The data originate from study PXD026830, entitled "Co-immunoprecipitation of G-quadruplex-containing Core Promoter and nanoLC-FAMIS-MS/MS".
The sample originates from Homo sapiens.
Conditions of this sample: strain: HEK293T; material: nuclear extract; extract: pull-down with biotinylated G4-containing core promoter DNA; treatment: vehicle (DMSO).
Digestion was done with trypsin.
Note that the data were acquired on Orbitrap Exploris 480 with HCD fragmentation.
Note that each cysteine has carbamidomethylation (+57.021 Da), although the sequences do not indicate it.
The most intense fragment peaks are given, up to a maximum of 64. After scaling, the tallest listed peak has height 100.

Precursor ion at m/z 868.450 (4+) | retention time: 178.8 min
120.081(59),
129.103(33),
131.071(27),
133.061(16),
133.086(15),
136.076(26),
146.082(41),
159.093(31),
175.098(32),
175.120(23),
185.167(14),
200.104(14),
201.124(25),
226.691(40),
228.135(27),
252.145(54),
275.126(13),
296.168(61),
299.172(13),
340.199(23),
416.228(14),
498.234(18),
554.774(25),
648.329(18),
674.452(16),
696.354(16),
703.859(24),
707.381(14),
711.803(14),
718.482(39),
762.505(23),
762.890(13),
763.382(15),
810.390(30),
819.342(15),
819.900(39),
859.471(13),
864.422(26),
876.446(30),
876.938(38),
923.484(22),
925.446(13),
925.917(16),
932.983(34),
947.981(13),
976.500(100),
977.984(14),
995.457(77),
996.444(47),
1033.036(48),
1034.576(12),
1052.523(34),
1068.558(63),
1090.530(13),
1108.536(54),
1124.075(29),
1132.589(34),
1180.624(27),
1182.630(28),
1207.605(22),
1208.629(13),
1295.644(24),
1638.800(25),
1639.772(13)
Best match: FSADKVDTMIVQAISLLDDLDKELNNYIMR - highly likely, 90%
Mods: none
Formula: C152H248N38O50S2
Calculated mass: 3469.7473 Da
Share of listed intensity explained: 57%
Bond coverage: 18 of 29
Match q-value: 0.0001
Protein match: Nucleolar protein 58 (NOP58, Q9Y2X3)
Taxon: Homo sapiens
Precursor neutral mass: 3469.771 Da
Order not fixed by the main ion series: F1-V6, D7-T8, D18-L20, N26-M29
Fragment assignments: 120.08 (imm(F)), 136.08 (imm(Y)), 175.12 (y_1), 200.10 (internal QA), 201.12 (internal IS), 228.14 (internal VQ), 299.17 (internal VQA), 498.23 (b_9^2+), 554.77 (b_10^2+), 648.33 (b_6), 696.35 (y_5), 703.86 (b_13^2+), 810.39 (y_6), 819.90 (y_13^2+), 864.42 (b_8), 876.45 (y_14^2+), 923.48 (y_7), 932.98 (y_15^2+), 976.50 (y_16^2+), 995.46 (b_9), 1033.04 (y_17^2+), 1052.52 (y_8), 1068.56 (y_18^2+), 1090.53 (b_10-18), 1108.54 (b_10), 1124.08 (y_19-17^2+), 1132.59 (y_19^2+), 1180.62 (y_9), 1207.61 (b_11), 1295.64 (y_10), 1638.80 (y_13)